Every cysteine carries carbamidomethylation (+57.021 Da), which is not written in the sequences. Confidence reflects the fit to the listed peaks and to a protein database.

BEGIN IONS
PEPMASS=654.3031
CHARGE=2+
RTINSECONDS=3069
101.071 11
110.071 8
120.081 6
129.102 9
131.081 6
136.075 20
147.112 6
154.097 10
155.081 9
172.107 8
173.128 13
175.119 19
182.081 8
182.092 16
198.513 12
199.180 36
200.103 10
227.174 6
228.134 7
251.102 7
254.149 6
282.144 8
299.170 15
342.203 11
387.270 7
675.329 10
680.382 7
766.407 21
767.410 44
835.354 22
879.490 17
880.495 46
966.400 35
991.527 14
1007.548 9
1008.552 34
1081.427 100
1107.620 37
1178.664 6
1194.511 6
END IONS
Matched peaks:
* 175.119 = y1
* 199.180 = a2
* 227.174 = b2
* 342.203 = b3
* 675.329 = y5
* 835.354 = y6
* 966.400 = y7
* 1081.427 = y8
* 1194.511 = y9
Best match: LIDMCEELER (99%)
Formula: C53H90N14O20S2
Error: +1.5 ppm
Share of listed intensity explained: 36%
Cleavages seen: 6 of 9
Protein's organism: Schistosoma mansoni
Residues whose order the peaks leave open: E6-E9

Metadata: This one is from Schistosoma mansoni. Experimental condition: material: esophageal fragment of adult worm; time: adult, 45 days after mouse infection. Enzyme used for proteolysis: trypsin. The experiment used Q Exactive HF as its mass spectrometer.